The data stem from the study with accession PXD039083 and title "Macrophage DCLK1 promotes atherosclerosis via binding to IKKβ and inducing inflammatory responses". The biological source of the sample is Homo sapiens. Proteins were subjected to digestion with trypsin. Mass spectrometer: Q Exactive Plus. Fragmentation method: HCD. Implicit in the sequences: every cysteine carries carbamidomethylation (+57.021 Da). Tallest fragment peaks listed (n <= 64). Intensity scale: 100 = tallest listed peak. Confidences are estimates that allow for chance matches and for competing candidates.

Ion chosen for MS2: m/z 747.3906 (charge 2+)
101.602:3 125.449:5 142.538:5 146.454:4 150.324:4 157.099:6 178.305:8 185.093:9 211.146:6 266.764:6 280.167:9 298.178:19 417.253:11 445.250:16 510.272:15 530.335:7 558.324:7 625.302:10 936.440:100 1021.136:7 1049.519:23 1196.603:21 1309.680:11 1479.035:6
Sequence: SPIFLPVDDTSFR - fairly confident
Modifications: none
Elemental formula: C69H104N16O21
Theoretical neutral mass: 1492.7562 Da
Error: +7.0 ppm
Precursor neutral mass: 1492.767 Da
Peptide ends: one end was not made by the enzyme
Annotation: 510.272 = y4+, 625.302 = y5+, 936.440 = y8+, 1049.519 = y9+, 1196.603 = y10+, 1309.680 = y11+, 185.093 = b2+, 298.178 = b3+, 445.250 = b4+, 558.324 = b5+, 280.167 = b3-H2O+, 157.099 = a2+, 417.253 = a4+, 530.335 = a5+, 211.146 = internal-PI